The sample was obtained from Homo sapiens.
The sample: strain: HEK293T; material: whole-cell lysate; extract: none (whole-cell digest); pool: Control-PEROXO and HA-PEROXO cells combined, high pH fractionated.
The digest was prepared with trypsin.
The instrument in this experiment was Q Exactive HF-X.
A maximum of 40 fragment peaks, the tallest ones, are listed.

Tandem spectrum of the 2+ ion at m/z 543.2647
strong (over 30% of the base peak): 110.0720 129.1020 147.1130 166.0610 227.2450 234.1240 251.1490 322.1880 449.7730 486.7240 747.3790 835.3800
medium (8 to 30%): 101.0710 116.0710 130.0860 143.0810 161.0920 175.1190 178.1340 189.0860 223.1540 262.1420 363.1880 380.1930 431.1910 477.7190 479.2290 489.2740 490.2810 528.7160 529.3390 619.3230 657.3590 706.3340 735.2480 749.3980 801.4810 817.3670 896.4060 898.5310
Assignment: LHENTQTDK
Probability correct: 0.99
Formula: C44H72N14O18
Monoisotopic mass: 1084.5149 Da
Precursor error: -0.1 ppm
Share of listed intensity explained: 46%
Bond coverage: 6 of 8
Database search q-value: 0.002
Neutral mass: 1084.515 Da
Cleavage: one end was not made by the enzyme
Residues the ladder does not order: N4-Q6
Identified fragments:
ion	m/z
y1	147.1130
y2	262.1420
y3	363.1880
y6	706.3340
y7	835.3800
y8++	486.7240
b2	251.1490
b3	380.1930
y1-H2O	129.1020
y1-NH3	130.0860
y7-H2O	817.3670
y8-H2O++	477.7190
a2	223.1540
imm Q	101.0710
imm H	110.0720